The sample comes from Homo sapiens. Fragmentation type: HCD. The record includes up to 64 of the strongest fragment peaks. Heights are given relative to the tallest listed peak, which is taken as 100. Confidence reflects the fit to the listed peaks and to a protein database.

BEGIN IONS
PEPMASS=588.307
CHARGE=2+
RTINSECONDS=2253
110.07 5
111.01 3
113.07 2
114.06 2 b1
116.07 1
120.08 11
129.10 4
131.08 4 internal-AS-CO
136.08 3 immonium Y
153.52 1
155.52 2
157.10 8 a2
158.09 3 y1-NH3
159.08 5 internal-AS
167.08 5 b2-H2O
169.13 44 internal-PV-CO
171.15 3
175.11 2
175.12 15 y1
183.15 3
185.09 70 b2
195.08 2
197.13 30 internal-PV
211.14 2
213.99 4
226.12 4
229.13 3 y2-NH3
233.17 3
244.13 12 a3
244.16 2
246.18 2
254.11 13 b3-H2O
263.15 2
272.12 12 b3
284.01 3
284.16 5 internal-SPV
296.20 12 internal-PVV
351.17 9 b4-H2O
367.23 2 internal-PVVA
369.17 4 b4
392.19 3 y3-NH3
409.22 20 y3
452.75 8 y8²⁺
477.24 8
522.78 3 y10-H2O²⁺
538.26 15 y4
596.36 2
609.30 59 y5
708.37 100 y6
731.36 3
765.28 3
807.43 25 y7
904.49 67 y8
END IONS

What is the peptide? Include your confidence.
[Acetyl]-AASPVVAEYAR (confident)

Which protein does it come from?
Lck-interacting transmembrane adapter 1 (LIME1, Q9H400), residues 159 to 169.